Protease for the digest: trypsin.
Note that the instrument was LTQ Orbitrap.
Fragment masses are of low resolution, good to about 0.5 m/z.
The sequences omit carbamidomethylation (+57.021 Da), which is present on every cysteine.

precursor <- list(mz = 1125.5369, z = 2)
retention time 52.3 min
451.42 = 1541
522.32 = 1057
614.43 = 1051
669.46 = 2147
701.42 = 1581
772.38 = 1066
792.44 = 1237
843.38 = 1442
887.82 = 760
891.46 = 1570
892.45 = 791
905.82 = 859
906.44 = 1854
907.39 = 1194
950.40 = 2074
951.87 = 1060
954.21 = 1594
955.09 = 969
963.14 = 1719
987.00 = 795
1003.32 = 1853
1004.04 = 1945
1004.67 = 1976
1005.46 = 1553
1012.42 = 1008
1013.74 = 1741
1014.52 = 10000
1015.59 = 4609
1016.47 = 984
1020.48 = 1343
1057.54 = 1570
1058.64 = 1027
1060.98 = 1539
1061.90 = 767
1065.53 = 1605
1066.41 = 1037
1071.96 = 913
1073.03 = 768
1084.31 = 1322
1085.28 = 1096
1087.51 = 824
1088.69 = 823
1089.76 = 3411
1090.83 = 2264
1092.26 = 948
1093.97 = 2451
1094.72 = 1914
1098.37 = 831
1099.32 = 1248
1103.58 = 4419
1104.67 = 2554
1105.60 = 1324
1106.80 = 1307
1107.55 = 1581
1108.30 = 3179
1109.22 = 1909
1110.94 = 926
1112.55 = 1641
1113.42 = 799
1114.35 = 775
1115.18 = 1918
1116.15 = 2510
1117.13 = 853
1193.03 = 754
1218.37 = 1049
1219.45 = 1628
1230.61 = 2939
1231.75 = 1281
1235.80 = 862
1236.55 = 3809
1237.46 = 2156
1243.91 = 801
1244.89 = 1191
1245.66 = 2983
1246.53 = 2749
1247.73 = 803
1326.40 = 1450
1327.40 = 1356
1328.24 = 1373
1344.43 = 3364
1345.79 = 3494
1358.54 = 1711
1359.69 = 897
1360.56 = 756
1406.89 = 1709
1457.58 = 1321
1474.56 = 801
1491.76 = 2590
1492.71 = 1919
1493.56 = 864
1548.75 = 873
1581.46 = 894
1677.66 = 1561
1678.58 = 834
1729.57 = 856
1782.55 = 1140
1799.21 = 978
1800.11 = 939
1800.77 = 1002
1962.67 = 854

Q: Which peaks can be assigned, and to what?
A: 451.42 [y3], 522.32 [y4], 669.46 [y5], 1014.52 [y8], 1230.61 [y10], 1344.43 [y11], 1491.76 [y12], 1677.66 [y13], 963.14 [y15 2+], 906.44 [b7], 1020.48 [b8], 1236.55 [b10], 1112.55 [y9-NH3], 1103.58 [b9-H2O], 907.39 [b7 isotope], 1015.59 [y8 isotope], 1104.67 [b9-H2O isotope], 1113.42 [y9-NH3 isotope], 1231.75 [y10 isotope], 1237.46 [b10 isotope], 1492.71 [y12 isotope], 1678.58 [y13 isotope]

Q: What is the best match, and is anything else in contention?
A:
1. LLVSCWFNTDPTM(ox)FAYLR: 99%

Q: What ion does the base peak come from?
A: m/z 1014.52 is identified as y8, representing the last 8 residues (PTMFAYLR), charge 1+.